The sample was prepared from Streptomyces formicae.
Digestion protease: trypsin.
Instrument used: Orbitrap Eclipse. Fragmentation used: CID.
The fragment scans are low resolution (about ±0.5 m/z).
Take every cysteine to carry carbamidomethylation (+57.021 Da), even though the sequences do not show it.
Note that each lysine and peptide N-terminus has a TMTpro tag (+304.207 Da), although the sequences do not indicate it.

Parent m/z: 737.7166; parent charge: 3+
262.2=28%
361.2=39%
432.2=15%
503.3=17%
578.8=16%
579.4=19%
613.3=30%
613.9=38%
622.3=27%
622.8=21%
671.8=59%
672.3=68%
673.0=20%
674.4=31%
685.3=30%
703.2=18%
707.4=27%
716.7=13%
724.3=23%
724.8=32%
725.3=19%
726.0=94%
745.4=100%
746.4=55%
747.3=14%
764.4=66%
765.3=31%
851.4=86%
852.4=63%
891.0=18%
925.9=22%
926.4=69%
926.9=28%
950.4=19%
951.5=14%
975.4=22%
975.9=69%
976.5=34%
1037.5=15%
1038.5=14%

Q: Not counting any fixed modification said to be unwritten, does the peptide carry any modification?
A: Yes. Reportable: oxidation on M15.

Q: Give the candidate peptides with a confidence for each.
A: QQIAPSGSTSVSGGM(ox)AAVSR
Confidence in the match: 99%

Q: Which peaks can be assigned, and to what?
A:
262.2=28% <y2>
361.2=39% <y3>
432.2=15% <y4>
503.3=17% <y5>
578.8=16% <unassigned>
579.4=19% <unassigned>
613.3=30% <y13^2>
613.9=38% <unassigned>
622.3=27% <b10-18^2>
622.8=21% <unassigned>
671.8=59% <b11-18^2>
672.3=68% <unassigned>
673.0=20% <unassigned>
674.4=31% <b3>
685.3=30% <y15^2>
703.2=18% <unassigned>
707.4=27% <y7>
716.7=13% <unassigned>
724.3=23% <b12^2>
724.8=32% <unassigned>
725.3=19% <unassigned>
726.0=94% <unassigned>
745.4=100% <b4>
746.4=55% <b4+i>
747.3=14% <unassigned>
764.4=66% <y8>
765.3=31% <y8+i>
851.4=86% <y9>
852.4=63% <unassigned>
891.0=18% <unassigned>
925.9=22% <unassigned>
926.4=69% <b17^2>
926.9=28% <unassigned>
950.4=19% <y10>
951.5=14% <y10+i>
975.4=22% <unassigned>
975.9=69% <b18^2>
976.5=34% <unassigned>
1037.5=15% <y11>
1038.5=14% <unassigned>